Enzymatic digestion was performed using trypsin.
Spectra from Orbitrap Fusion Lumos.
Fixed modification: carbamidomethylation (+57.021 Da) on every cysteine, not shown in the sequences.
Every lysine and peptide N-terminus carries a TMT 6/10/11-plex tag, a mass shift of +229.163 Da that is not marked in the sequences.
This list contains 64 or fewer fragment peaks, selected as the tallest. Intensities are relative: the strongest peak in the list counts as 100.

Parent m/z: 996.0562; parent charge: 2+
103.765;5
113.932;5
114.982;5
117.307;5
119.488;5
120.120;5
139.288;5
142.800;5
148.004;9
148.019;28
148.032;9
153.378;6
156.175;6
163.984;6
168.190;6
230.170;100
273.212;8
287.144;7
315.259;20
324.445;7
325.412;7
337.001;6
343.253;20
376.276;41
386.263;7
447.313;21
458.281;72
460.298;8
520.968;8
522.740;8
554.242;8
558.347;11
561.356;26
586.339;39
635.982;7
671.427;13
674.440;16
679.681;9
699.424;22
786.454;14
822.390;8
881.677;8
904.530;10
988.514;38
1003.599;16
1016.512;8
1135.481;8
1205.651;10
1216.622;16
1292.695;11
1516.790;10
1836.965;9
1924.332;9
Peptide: IDQLSSDVQ[Deamidated]TLNAK
Probability correct: 99%
Formula: C80[13C]8H149N19[15N]2O30
Precursor error: -0.5 ppm
Explained intensity: 66%
Bonds covered: 12 of 13
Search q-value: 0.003
Neutral mass: 1990.098 Da
Residues the ladder does not order: S6-D7
Assigned peaks: y1 +K at 376.276, y2 +A at 447.313, y3 +N at 561.356, y4 +L at 674.440, y6 +Q[Deamidated]T at 904.530, y7 +V at 1003.599, y9 +SD at 1205.651, y10 +S at 1292.695, b1 +I at 343.253, b2 +D at 458.281, b3 +Q at 586.339, b4 +L at 699.424, b5 +S at 786.454, b7 +SD at 988.514, b9 +VQ[Deamidated] at 1216.622, a1 at 315.259, a3 at 558.347, a4 at 671.427, whole tag at 230.170